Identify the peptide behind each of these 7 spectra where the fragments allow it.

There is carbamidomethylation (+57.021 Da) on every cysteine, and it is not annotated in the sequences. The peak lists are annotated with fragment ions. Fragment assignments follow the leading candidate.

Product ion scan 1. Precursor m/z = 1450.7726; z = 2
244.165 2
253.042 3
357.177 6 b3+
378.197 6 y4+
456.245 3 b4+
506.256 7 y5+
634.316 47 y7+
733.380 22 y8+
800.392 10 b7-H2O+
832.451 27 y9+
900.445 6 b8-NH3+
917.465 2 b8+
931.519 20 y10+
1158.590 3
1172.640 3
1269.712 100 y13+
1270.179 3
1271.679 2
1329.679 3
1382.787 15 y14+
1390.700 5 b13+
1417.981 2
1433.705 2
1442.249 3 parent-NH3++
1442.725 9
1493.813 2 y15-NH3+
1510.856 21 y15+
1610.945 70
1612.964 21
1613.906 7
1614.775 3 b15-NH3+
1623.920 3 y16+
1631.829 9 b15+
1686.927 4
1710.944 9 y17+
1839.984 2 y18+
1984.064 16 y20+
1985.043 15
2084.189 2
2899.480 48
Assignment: LQDVFNTVGSESIQLPQIVVVGAQSSGK (very strong)

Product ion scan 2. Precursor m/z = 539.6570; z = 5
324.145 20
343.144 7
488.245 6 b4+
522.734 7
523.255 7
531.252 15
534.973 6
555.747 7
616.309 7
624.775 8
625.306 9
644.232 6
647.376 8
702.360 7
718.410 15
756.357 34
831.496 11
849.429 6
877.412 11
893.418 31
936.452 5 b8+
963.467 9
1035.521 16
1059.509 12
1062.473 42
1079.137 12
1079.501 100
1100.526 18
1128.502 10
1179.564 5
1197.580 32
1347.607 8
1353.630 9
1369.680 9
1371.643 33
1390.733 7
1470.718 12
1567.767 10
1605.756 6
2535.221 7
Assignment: ICLTLYGDGAANQGQLFETYNM[Oxidation]AK (weak)

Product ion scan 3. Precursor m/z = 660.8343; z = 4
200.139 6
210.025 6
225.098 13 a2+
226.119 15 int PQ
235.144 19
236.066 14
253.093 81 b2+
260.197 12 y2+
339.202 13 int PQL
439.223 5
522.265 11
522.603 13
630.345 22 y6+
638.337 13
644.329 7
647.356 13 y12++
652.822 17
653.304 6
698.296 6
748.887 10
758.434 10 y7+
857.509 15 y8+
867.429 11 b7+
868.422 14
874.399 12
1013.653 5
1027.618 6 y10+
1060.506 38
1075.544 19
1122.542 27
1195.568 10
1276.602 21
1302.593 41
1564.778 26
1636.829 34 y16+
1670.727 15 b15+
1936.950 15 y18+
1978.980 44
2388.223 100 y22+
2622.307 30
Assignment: DHPQLIYHNGGDEHGIVKPSGELK (strong)

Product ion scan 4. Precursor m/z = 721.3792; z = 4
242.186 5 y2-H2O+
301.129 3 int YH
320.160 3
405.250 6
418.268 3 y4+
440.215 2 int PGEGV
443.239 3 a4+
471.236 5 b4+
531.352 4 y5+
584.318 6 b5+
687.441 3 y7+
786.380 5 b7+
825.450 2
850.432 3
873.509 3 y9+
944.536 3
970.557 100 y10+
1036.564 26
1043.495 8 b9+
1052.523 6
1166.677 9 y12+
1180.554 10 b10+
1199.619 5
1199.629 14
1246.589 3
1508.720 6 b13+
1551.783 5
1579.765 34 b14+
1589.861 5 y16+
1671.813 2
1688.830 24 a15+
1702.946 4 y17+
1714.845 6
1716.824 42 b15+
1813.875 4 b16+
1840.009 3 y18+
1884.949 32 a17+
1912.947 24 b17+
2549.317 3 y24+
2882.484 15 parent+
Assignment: GIYHISDWAHITNAHPVPGEGVITGLK (very strong)

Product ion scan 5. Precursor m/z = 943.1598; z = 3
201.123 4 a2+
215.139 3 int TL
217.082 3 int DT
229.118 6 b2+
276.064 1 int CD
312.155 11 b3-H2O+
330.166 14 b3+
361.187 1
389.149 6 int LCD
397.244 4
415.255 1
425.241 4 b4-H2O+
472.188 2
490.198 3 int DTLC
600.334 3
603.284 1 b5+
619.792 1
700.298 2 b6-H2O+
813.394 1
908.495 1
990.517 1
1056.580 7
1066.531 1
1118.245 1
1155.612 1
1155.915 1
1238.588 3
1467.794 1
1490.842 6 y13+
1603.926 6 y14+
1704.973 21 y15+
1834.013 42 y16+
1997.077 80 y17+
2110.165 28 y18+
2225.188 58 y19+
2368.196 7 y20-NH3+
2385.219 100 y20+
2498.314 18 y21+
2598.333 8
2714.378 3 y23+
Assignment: LDTLCDLYETLTITQAVIFANTRR (strong)

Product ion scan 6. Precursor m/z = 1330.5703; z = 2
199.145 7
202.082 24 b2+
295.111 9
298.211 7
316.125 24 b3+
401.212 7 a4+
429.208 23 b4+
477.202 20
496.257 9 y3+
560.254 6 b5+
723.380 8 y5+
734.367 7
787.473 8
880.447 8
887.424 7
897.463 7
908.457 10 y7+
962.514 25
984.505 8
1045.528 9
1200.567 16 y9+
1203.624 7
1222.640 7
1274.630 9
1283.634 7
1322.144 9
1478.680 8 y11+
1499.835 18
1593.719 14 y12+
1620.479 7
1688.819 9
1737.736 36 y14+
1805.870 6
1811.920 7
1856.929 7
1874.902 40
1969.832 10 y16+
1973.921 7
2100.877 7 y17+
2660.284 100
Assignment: SNNIMMTMGSDFMYENANLWYK (very strong)

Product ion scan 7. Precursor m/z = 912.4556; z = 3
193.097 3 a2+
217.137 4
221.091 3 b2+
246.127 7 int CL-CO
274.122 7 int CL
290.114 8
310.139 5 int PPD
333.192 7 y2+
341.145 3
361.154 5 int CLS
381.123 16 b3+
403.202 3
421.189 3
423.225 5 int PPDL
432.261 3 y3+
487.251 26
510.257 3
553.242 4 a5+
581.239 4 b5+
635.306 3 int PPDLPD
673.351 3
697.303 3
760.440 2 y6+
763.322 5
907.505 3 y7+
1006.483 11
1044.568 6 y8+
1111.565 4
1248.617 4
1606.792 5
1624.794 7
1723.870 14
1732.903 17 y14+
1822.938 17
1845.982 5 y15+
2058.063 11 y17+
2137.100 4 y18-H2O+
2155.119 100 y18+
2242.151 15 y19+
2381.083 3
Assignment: GYCLSPPDLPDSYLLHFTQVVWK (very strong)

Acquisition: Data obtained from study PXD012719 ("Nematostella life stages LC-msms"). The biological material was derived from Nematostella vectensis. The digestion used trypsin. Instrument of acquisition: Q Exactive. Note that fragments of known charge are reported as if singly charged.